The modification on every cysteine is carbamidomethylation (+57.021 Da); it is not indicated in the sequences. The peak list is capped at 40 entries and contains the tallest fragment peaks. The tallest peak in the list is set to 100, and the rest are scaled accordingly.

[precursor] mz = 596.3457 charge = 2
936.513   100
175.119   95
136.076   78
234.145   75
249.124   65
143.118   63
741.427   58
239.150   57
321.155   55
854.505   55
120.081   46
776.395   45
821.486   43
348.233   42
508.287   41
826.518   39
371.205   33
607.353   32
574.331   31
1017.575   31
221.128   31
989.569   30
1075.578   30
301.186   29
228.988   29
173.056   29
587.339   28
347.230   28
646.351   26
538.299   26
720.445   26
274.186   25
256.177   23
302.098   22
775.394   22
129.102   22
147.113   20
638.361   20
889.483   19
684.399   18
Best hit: VRDTLVGIYR
Estimated probability: 99%
Also possible: nothing close
Mods: none | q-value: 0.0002
Matched peaks: 136.076: imm Y, 175.119: y1, 239.150: b2-NH3, 256.177: b2, 321.155: y2-NH3, 371.205: b3, 508.287: y4, 538.299: y9-NH3++, 587.339: parent-H2O++, 607.353: y5, 684.399: b6, 720.445: y6, 741.427: b7, 821.486: y7, 826.518: a8, 854.505: b8, 936.513: y8, 1017.575: b9, 1075.578: y9-NH3

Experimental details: The sample: organism: Metallosphaera javensis and Candidatus Micrarchaeota ARM-1; material: whole cells; treatment: co-culture with symbiont ARM-1. Digestion enzyme: trypsin. How were the spectra acquired? On Orbitrap Exploris 480, using HCD.